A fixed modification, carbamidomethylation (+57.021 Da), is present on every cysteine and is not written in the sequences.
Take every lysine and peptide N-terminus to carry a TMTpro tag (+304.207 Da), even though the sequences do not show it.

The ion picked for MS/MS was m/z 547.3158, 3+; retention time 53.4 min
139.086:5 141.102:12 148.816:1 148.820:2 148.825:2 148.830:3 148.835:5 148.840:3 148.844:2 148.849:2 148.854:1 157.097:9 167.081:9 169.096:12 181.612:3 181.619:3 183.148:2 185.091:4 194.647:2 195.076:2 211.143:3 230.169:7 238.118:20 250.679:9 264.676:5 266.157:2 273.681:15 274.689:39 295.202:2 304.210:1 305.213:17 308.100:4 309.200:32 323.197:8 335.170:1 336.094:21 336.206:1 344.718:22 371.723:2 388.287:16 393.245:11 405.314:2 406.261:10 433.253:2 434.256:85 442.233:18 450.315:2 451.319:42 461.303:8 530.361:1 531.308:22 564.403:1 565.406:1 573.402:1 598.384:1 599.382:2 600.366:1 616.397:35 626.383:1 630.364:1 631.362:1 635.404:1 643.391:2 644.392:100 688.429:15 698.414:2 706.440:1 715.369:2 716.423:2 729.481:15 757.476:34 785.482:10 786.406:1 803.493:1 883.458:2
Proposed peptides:
  EPLIPAS[+79.9663]PK (99%)
Elemental formula: C60[13C]14H125N12[15N]4O22P | Precursor mass error: +0.8 ppm | Explained intensity: 76% | Bond coverage: 8 of 8 | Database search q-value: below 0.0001 | Observed mass: 1638.926 Da | Residues whose order the peaks leave open: none
Matched peaks: 141.102 = PA-CO internal, 169.096 = PA internal, 183.148 = PL-CO internal, 211.143 = PL internal, 274.689 = y2++, 305.213 = tag ion, 309.200 = y3-H3PO4++, 336.094 = PAS[+79.9663] internal, 344.718 = y4-H3PO4++, 393.245 = y5-H3PO4++, 406.261 = a1, 434.256 = b1, 442.233 = y5++, 451.319 = y1, 530.361 = y2-H2O, 531.308 = b2, 616.397 = a3, 626.383 = b3-H2O, 644.392 = b3, 688.429 = y4-H3PO4, 715.369 = y3, 729.481 = a4, 757.476 = b4, 785.482 = y5-H3PO4, 786.406 = y4, 883.458 = y5

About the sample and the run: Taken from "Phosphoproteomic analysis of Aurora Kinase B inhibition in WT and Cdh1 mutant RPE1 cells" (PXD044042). The sample was sourced from Homo sapiens. Conditions of this sample: strain: RPE1; material: cells; tmt mix: wild type and Cdh1 mutant, barasertib and untreated. Enzymatic digestion was performed using trypsin. Spectra from Orbitrap Eclipse, fragmentation method HCD.